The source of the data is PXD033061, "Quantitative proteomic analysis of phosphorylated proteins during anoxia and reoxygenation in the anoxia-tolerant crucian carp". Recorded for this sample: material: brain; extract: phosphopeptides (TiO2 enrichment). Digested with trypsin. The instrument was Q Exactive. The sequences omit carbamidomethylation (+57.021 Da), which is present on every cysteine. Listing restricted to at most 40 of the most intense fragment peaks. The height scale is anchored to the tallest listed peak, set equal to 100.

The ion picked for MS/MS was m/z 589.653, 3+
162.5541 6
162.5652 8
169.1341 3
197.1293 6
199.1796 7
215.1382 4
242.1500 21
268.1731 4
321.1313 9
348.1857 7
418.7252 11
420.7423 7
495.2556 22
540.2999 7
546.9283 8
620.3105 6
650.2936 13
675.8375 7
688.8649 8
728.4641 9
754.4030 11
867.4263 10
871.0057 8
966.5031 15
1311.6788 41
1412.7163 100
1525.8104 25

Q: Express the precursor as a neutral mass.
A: 1765.937 Da, the result of (m/z minus 1.00728) times 3.

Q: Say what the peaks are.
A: 348.1857 y4 | 495.2556 y5 | 867.4263 y8 | 966.5031 y9 | 540.2999 y10 2+ | 1311.6788 y12 | 1412.7163 y13 | 1525.8104 y14 | 242.1500 b3 | 754.4030 y14-H2O 2+ | 197.1293 internal LT-H2O | 215.1382 internal LT

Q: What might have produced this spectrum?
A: GAILTTMLVTRN[Deamidated]FSGGK
ID confidence: high

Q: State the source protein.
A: calcium/calmodulin-dependent protein kinase (LOC113063851, A0A6P6M021, Carassius auratus), residues 301 to 317.